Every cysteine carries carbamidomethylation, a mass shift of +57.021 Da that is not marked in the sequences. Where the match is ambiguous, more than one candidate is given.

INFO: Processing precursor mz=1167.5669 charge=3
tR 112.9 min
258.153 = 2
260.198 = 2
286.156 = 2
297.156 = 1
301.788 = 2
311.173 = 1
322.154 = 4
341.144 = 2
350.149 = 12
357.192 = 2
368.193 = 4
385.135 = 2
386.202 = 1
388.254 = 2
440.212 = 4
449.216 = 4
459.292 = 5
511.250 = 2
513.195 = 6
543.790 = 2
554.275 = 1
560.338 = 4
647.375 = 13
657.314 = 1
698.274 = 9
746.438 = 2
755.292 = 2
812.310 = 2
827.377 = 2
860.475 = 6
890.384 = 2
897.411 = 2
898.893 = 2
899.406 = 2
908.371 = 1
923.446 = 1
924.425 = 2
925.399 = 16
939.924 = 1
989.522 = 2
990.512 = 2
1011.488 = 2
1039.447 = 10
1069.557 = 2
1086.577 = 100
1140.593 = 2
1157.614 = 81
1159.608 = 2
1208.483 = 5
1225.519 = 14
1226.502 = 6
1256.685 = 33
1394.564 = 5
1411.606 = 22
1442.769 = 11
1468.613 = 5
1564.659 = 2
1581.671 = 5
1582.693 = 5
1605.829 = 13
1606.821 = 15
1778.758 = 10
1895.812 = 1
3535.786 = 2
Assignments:
m/z 260.198: y2 +LK
m/z 388.254: y3 +Q
m/z 459.292: y4 +A
m/z 560.338: y5 +T
m/z 647.375: y6 +S
m/z 746.438: y7 +V
m/z 860.475: y8 +N
m/z 989.522: y9 +E
m/z 1086.577: y10 +P
m/z 543.790: y10²⁺
m/z 1157.614: y11 +A
m/z 1256.685: y12 +V
m/z 1442.769: y13 +W
m/z 1605.829: y14 +Y
m/z 385.135: b4
m/z 513.195: b5 +Q
m/z 698.274: b7 +GQ
m/z 755.292: b8 +G
m/z 812.310: b9 +G
m/z 925.399: b10 +I
m/z 1039.447: b11 +N
m/z 1225.519: b12 +W
m/z 1411.606: b13 +W
m/z 1468.613: b14 +G
m/z 1069.557: y10-NH3
m/z 1140.593: y11-NH3
m/z 908.371: b10-NH3
m/z 1208.483: b12-NH3
m/z 1394.564: b13-NH3
m/z 1564.659: b15-NH3
m/z 1778.758: b17-H2O
m/z 897.411: a10
m/z 286.156: int. WV
m/z 322.154: int. YW-CO
m/z 341.144: int. PEN
m/z 350.149: int. YW
m/z 357.192: int. WGL
m/z 386.202: int. GLNT
m/z 440.212: int. PENV
m/z 449.216: int. VYW
m/z 1606.821: y14+i
Rank 1: DPGDQGQGGINWWGLNTVYWVAPENVSTAQLK, 0.99
Mass error: -0.2 ppm
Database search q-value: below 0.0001
Protein: Uncharacterized protein (SMACR_08662, A0A8S8ZLD6)
Location: 391-422
Order taken from the database: D1-D4, G6-Q7, L15-V18, L31-K32

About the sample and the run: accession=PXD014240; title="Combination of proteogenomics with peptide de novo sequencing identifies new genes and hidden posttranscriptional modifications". The sample was sourced from Sordaria macrospora. The sample: strain: R19027 (wild type); genotype: wild type; genome: PRJNA391581; material: mycelium; time: 7 days; medium: BMM liquid medium; method: trypsin digestion, pH 8. The sample was digested using trypsin.